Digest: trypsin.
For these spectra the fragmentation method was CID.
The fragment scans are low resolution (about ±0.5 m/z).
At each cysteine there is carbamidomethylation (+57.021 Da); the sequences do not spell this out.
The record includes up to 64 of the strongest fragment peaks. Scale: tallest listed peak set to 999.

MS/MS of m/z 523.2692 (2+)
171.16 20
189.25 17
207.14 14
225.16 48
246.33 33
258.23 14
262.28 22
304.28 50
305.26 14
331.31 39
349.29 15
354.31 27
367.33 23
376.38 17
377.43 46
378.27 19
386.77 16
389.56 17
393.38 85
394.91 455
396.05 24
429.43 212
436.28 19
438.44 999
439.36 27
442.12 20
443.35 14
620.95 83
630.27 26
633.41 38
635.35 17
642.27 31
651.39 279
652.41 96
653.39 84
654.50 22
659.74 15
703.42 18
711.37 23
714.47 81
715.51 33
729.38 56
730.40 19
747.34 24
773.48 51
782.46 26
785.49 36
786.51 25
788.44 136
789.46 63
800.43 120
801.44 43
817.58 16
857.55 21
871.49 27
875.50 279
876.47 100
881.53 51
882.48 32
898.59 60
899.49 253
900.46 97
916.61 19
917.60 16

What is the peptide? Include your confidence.
GLSHEEFVK
Reliability: 99%
Alternatives: none

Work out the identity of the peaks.
246.33 [y2], 393.38 [y3], 651.39 [y5], 788.44 [y6], 394.91 [y6^2+], 875.50 [y7], 438.44 [y7^2+], 171.16 [b2], 653.39 [b6], 800.43 [b7], 899.49 [b8], 633.41 [y5-18], 857.55 [y7-18], 429.43 [y7-18^2+], 782.46 [b7-18], 881.53 [b8-18], 367.33 [a4], 871.49 [a8], 652.41 [y5 isotope], 654.50 [b6 isotope], 789.46 [y6 isotope], 801.44 [b7 isotope], 876.47 [y7 isotope], 882.48 [b8-18 isotope], 900.46 [b8 isotope]

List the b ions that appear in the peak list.
b2, b6, b7 and b8.

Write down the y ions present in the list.
y2, y3, y5, y6 and y7.